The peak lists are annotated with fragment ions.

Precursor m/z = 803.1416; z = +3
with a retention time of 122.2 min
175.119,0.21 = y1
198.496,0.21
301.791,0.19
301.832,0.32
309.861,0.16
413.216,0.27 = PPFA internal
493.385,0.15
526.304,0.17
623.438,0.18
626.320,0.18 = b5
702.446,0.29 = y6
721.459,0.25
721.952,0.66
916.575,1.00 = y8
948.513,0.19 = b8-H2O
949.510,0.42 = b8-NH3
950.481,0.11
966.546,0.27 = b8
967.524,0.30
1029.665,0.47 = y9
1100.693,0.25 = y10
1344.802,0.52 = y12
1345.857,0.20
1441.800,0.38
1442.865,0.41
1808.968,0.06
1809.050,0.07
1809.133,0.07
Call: QQLQQLNLPPFAILTSTILLR, highly likely
Modified residues: none | Molecular formula: C111H187N29O30 | Calculated monoisotopic mass: 2406.3999 Da | Mass error: +1.3 ppm | Explained intensity: 51% | Bond coverage: 8 of 20 | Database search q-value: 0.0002 | From protein: Diphthine--ammonia ligase (SMACR_04330, A0A8S9A1V8) | Residues: 440-460 | Precursor neutral mass: 2406.403 Da | Stretches of unproven order: Q1-Q5, L6-L8, P10-F11, L14-T15, S16-L20

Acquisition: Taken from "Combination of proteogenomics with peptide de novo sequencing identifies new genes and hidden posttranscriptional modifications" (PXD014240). Taxon: Sordaria macrospora. Recorded for this sample: strain: R19027 (wild type); genotype: wild type; genome: PRJNA391581; material: mycelium; time: 7 days; medium: BMM liquid medium; method: trypsin digestion, pH 8. Protease: trypsin.